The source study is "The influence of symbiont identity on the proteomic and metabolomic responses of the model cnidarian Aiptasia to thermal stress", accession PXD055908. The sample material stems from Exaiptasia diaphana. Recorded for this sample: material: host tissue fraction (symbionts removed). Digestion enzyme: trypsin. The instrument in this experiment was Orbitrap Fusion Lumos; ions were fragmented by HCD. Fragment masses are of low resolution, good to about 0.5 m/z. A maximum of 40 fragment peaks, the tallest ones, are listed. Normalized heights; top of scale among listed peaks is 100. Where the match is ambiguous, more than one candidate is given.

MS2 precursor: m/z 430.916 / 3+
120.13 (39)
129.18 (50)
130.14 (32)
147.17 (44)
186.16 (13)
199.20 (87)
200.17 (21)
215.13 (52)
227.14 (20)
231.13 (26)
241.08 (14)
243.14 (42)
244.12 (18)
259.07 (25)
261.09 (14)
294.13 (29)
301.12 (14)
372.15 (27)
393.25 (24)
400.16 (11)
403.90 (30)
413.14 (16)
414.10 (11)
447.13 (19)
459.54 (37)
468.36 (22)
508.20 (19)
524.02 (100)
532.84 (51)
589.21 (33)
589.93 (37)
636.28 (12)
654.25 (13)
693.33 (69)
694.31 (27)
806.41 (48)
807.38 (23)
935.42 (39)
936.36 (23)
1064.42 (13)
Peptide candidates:
* LLEELGKDVFK	99%
Molecular formula: C60H99N13O18
Theoretical neutral mass: 1289.7231 Da
Explained intensity: 52%
Bond coverage: 10 of 10
From protein: Aminotransferase class V domain-containing protein (A0A913Y9N0)
Residues whose order the peaks leave open: none
Ion assignments: 120.13 (imm F), 147.17 (y1+), 199.20 (a2+), 227.14 (b2+), 294.13 (y2+), 393.25 (y3+), 403.90 (y7++), 468.36 (y8++), 508.20 (y4+), 532.84 (y9++), 589.21 (y10++), 636.28 (y5+), 693.33 (y6+), 694.31 (y6+ 13C), 806.41 (y7+), 807.38 (y7+ 13C), 935.42 (y8+), 936.36 (y8+ 13C), 1064.42 (y9+)